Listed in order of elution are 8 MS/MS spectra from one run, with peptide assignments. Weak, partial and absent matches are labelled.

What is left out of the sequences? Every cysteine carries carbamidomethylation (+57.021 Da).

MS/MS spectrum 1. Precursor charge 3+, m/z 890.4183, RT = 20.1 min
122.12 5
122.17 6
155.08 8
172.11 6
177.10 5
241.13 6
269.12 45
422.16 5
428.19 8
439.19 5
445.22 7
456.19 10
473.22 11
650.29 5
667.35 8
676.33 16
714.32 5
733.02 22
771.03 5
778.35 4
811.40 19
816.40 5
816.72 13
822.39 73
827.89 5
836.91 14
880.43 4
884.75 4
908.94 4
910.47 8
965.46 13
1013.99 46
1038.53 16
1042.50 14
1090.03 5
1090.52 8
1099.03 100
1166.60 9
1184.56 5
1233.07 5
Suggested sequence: GFPGNP(+15.99)GPP(+15.99)GSP(+15.99)GAAGHQGAVGSP(+15.99)GPAGPR (prob. 35%) or another sequence or form (prob. 65%)
Assignments:
| m/z | ion |
|---|---|
| 667.35 | y7 |
| 811.40 | y9 |
| 910.47 | y10 |
| 1038.53 | y12 |
| 1166.60 | y13 |
| 836.91 | y19²⁺ |
| 880.43 | y20²⁺ |
| 908.94 | y21²⁺ |
| 965.46 | y22²⁺ |
| 1013.99 | y23²⁺ |
| 1042.50 | y24²⁺ |
| 1099.03 | y25²⁺ |
| 1184.56 | y27²⁺ |
| 1233.07 | y28²⁺ |
| 822.39 | y28³⁺ |
| 473.22 | b5 |
| 456.19 | b5-NH3 |
| 177.10 | a2 |
| 445.22 | a5 |
| 884.75 | prec-NH3³⁺ |
| 155.08 | int. PG |
| 269.12 | int. PGN |
| 439.19 | int. PGNP(+15.99)G |

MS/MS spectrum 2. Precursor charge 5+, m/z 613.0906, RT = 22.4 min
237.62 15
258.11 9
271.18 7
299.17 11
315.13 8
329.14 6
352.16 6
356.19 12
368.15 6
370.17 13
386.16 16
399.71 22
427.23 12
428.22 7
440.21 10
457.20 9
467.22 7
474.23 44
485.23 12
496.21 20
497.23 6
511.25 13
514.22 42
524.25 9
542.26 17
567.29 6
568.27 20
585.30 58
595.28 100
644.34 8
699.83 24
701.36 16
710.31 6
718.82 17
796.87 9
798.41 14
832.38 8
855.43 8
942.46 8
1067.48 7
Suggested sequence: GPSGAPGP(+15.99)DGNKGEAGAVGAP(+15.99)GSAGASGPGGLP(+15.99)GER (prob. 15%) or GPSGAP(+15.99)GPDGNKGEAGAVGAP(+15.99)GSAGASGPGGLP(+15.99)GER (prob. 15%) or GP(+15.99)SGAPGPDGNKGEAGAVGAP(+15.99)GSAGASGPGGLP(+15.99)GER (prob. 5%) or another sequence or form (prob. 65%)
Assignments, taking the likeliest candidate:
| m/z | ion |
|---|---|
| 474.23 | y4 |
| 237.62 | y4²⁺ |
| 644.34 | y6 |
| 701.36 | y7 |
| 798.41 | y8 |
| 399.71 | y8²⁺ |
| 855.43 | y9 |
| 428.22 | y9²⁺ |
| 942.46 | y10 |
| 699.83 | y16²⁺ |
| 370.17 | b5 |
| 467.22 | b6 |
| 524.25 | b7 |
| 718.82 | b17²⁺ |
| 796.87 | b19²⁺ |
| 832.38 | b20²⁺ |
| 352.16 | b5-H2O |
| 710.31 | b17-NH3²⁺ |
| 258.11 | int. GEA |
| 299.17 | int. AGAV |
| 315.13 | int. GEAG |
| 329.14 | int. EAGA |
| 386.16 | int. P(+15.99)GSAG |

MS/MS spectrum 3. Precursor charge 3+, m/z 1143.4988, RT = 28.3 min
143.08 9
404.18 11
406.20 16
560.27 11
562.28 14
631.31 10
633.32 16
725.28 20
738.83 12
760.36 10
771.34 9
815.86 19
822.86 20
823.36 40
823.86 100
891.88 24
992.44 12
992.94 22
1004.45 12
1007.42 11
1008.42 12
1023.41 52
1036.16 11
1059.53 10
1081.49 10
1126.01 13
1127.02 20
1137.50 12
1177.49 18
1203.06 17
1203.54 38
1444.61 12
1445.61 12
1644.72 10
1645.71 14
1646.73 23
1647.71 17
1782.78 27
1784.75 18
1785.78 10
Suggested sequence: no reliable match

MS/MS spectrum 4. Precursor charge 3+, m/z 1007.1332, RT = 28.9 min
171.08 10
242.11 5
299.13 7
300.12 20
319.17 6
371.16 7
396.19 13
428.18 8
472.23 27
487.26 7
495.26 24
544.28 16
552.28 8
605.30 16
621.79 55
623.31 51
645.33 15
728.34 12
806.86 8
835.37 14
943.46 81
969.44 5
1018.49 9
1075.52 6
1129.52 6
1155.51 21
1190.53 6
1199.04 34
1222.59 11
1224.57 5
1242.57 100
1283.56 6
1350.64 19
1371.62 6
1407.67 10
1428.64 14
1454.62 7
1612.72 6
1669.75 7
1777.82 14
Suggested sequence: GPP(+15.99)GAVGAP(+15.99)GPQGFQGP(+15.99)AGEP(+15.99)GEP(+15.99)GQTGPAGSR (prob. 50%) or GP(+15.99)PGAVGAP(+15.99)GPQGFQGP(+15.99)AGEP(+15.99)GEP(+15.99)GQTGPAGSR (prob. 20%) or another sequence or form (prob. 30%)
Assignments, taking the likeliest candidate:
| m/z | ion |
|---|---|
| 319.17 | y3 |
| 487.26 | y5 |
| 544.28 | y6 |
| 645.33 | y7 |
| 943.46 | y10 |
| 472.23 | y10²⁺ |
| 1129.52 | y12 |
| 1242.57 | y13 |
| 621.79 | y13²⁺ |
| 1371.62 | y14 |
| 1428.64 | y15 |
| 1612.72 | y17 |
| 806.86 | y17²⁺ |
| 1669.75 | y18 |
| 835.37 | y18²⁺ |
| 1199.04 | y25²⁺ |
| 396.19 | b5 |
| 495.26 | b6 |
| 552.28 | b7 |
| 623.31 | b8 |
| 1018.49 | b12 |
| 1075.52 | b13 |
| 1222.59 | b14 |
| 1350.64 | b15 |
| 1407.67 | b16 |
| 1777.82 | b20 |
| 1224.57 | y13-H2O |
| 1190.53 | y25-NH3²⁺ |
| 605.30 | b8-H2O |
| 171.08 | int. P(+15.99)G |
| 242.11 | int. P(+15.99)GA |
| 299.13 | int. QGP(+15.99) |
| 300.12 | int. GEP(+15.99) |
| 371.16 | int. P(+15.99)AGE |
| 428.18 | int. EP(+15.99)GQ |

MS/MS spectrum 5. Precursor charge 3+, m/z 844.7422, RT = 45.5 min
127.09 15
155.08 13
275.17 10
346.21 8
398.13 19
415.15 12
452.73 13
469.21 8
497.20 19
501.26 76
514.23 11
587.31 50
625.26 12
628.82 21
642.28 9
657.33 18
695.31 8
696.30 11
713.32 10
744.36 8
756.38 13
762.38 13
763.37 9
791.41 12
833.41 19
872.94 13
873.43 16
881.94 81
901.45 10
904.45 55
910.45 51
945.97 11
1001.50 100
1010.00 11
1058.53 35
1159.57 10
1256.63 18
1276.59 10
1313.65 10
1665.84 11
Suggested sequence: GNDGAVGAAGPPGPTGPTGPP(+15.99)GFP(+15.99)GAAGAK (prob. 75%) or another sequence or form (prob. 25%)
Assignments:
| m/z | ion |
|---|---|
| 275.17 | y3 |
| 346.21 | y4 |
| 587.31 | y7 |
| 791.41 | y9 |
| 904.45 | y10 |
| 452.73 | y10²⁺ |
| 1001.50 | y11 |
| 501.26 | y11²⁺ |
| 1058.53 | y12 |
| 1159.57 | y13 |
| 1256.63 | y14 |
| 628.82 | y14²⁺ |
| 1313.65 | y15 |
| 657.33 | y15²⁺ |
| 756.38 | y17²⁺ |
| 1665.84 | y19 |
| 833.41 | y19²⁺ |
| 881.94 | y20²⁺ |
| 910.45 | y21²⁺ |
| 945.97 | y22²⁺ |
| 1010.00 | y24²⁺ |
| 415.15 | b5 |
| 514.23 | b6 |
| 642.28 | b8 |
| 713.32 | b9 |
| 1276.59 | b16 |
| 872.94 | y20-H2O²⁺ |
| 873.43 | y20-NH3²⁺ |
| 901.45 | y21-H2O²⁺ |
| 398.13 | b5-NH3 |
| 497.20 | b6-NH3 |
| 625.26 | b8-NH3 |
| 695.31 | b9-H2O |
| 696.30 | b9-NH3 |
| 127.09 | int. GP-CO |
| 155.08 | int. GP |

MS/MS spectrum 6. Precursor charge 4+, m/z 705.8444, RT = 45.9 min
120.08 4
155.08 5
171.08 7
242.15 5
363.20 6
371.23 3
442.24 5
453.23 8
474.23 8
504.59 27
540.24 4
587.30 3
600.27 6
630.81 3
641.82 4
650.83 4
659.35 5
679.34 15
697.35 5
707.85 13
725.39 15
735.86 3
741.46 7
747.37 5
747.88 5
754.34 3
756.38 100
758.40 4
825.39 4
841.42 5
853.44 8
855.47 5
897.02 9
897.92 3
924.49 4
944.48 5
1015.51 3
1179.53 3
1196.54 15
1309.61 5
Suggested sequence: GEQGPAGPP(+15.99)GFQGLPGPSGTAGEVGKP(+15.99)GER (prob. 35%) or another sequence or form (prob. 65%)
Assignments:
| m/z | ion |
|---|---|
| 474.23 | y4 |
| 659.35 | y6 |
| 944.48 | y9 |
| 1015.51 | y10 |
| 587.30 | y12²⁺ |
| 630.81 | y13²⁺ |
| 679.34 | y14²⁺ |
| 453.23 | y14³⁺ |
| 707.85 | y15²⁺ |
| 756.38 | y16²⁺ |
| 504.59 | y16³⁺ |
| 841.42 | y18²⁺ |
| 540.24 | b6 |
| 1196.54 | b13 |
| 1309.61 | b14 |
| 747.37 | y16-H2O²⁺ |
| 155.08 | int. GP |
| 171.08 | int. P(+15.99)G |
| 242.15 | int. KP(+15.99) |
| 600.27 | int. PP(+15.99)GFQG |
| 120.08 | immonium F |
| 747.88 | y16-H2O²⁺ isotope |

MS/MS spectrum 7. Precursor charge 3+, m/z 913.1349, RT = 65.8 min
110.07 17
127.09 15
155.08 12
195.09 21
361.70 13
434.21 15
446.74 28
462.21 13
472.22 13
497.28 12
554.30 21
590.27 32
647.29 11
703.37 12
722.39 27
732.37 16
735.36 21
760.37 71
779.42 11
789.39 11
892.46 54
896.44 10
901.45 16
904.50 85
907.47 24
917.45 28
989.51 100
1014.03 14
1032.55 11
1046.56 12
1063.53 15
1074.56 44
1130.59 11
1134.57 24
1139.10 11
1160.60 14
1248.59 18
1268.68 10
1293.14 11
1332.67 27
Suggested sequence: GHN(-17.03)GLQGLPGLAGLHGDQGAPGPVGPAGPR (prob. 35%) or another sequence or form (prob. 65%)
Assignments:
| m/z | ion |
|---|---|
| 497.28 | y5 |
| 554.30 | y6 |
| 904.50 | y10 |
| 1032.55 | y12 |
| 1160.60 | y13 |
| 1332.67 | y15 |
| 735.36 | y16²⁺ |
| 989.51 | y22²⁺ |
| 1074.56 | y24²⁺ |
| 195.09 | b2 |
| 462.21 | b5 |
| 590.27 | b6 |
| 647.29 | b7 |
| 760.37 | b8 |
| 1268.68 | b14 |
| 703.37 | b15²⁺ |
| 789.39 | b17²⁺ |
| 917.45 | b20²⁺ |
| 896.44 | b10-H2O |
| 434.21 | a5 |
| 732.37 | a8 |
| 907.47 | prec-NH3³⁺ |
| 127.09 | int. PG-CO |
| 155.08 | int. PG |
| 110.07 | immonium H |

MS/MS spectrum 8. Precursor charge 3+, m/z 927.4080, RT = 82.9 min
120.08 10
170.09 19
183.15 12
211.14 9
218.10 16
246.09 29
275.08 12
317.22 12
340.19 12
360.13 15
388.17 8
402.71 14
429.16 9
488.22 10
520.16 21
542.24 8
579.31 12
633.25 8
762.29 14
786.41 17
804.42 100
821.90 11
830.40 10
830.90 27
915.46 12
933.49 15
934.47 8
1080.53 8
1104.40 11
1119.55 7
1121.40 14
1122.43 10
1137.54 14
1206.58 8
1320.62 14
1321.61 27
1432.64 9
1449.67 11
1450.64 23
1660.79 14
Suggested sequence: NMNCIEMGGNPLENS(-18.01)GFEPGAFDGLK (prob. 70%) or NMNCIEMGGNPLENSGFE(-18.01)PGAFDGLK (prob. 15%) or another sequence or form (prob. 15%)
Assignments, taking the likeliest candidate:
| m/z | ion |
|---|---|
| 317.22 | y3 |
| 579.31 | y5 |
| 804.42 | y8 |
| 402.71 | y8²⁺ |
| 1080.53 | y10 |
| 1137.54 | y11 |
| 1206.58 | y12 |
| 1320.62 | y13 |
| 1449.67 | y14 |
| 830.40 | y16²⁺ |
| 246.09 | b2 |
| 360.13 | b3 |
| 520.16 | b4 |
| 633.25 | b5 |
| 762.29 | b6 |
| 1121.40 | b10 |
| 786.41 | y8-H2O |
| 915.46 | y9-H2O |
| 1119.55 | y11-H2O |
| 1432.64 | y14-NH3 |
| 821.90 | y16-NH3²⁺ |
| 1104.40 | b10-NH3 |
| 218.10 | a2 |
| 183.15 | int. PL-CO |
| 211.14 | int. PL |
| 275.08 | int. NC |
| 340.19 | int. PLE |
| 388.17 | int. NCI |
| 488.22 | int. PGAFD |
| 120.08 | immonium F |

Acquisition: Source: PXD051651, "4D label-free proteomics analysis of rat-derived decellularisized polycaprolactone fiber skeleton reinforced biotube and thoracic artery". The material is from Rattus norvegicus. Sample conditions: material: decellularized polycaprolactone fiber reinforced biotube. Protease: trypsin. Instrument: Orbitrap Fusion; fragmentation: HCD.